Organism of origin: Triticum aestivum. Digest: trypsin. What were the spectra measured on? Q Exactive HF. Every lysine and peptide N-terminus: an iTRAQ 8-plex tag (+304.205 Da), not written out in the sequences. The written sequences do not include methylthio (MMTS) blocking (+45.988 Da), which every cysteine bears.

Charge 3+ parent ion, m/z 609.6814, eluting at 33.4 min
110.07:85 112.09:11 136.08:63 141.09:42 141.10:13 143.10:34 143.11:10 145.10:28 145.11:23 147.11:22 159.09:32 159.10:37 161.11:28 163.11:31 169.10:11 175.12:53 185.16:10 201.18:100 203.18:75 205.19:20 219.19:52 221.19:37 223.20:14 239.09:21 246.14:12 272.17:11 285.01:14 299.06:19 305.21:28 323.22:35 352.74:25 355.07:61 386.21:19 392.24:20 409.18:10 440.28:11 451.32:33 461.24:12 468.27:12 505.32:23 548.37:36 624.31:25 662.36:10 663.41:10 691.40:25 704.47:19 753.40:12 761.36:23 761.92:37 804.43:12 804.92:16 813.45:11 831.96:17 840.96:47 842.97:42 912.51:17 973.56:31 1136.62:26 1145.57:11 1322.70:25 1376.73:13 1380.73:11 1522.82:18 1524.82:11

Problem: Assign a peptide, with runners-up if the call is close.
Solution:
  SIWYGPDRPK 0.99

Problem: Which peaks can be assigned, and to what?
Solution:
136.08 → imm. Y
548.37 → y2
451.32 → y1
159.09 → imm. W
973.56 → y6
1136.62 → y7
691.40 → b3
1322.70 → y8
352.74 → y3(2+)
505.32 → b2
392.24 → b1
704.47 → y3
1376.73 → b9
112.09 → imm. R-NH3
663.41 → a3